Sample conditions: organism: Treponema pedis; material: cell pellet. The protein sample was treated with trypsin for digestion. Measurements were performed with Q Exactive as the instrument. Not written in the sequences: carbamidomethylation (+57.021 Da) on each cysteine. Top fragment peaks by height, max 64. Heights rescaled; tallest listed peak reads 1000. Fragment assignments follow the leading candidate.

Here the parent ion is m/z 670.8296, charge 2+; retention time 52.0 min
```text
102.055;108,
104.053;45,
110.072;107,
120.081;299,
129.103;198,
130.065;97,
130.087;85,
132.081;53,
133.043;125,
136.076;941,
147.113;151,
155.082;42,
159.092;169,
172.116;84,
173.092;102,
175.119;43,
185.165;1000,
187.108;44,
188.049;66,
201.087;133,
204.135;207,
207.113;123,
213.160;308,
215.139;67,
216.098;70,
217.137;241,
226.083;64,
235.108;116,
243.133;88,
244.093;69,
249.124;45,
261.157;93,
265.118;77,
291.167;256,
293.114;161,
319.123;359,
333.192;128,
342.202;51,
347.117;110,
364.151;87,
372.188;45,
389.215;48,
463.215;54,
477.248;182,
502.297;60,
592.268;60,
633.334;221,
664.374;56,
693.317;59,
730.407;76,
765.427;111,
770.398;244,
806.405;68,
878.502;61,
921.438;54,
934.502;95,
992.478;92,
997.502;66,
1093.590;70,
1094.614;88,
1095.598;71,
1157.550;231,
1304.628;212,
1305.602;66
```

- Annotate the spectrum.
  102.055 [a1+], 120.081 [immonium F], 129.103 [y1-H2O+], 130.087 [y1-NH3+], 136.076 [immonium Y], 147.113 [y1+], 187.108 [y2-NH3+], 204.135 [y2+], 216.098 [a2+], 226.083 [b2-H2O+], 244.093 [b2+], 261.157 [y3+], 372.188 [y4-NH3+], 389.215 [y4+], 502.297 [y5+], 730.407 [y7+], 934.502 [y9+]

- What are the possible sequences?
  1) ENYGFDILQGGK: near certain
Probably co-isolated: VIEAYEFCNLHGVWSGK (3+), giving 213.160 [b2+], 291.167 [y3+], 342.202 [b3+], 477.248 [y4+], 633.334 [y6+], 770.398 [y7+], 1157.550 [y10+], 1304.628 [y11+]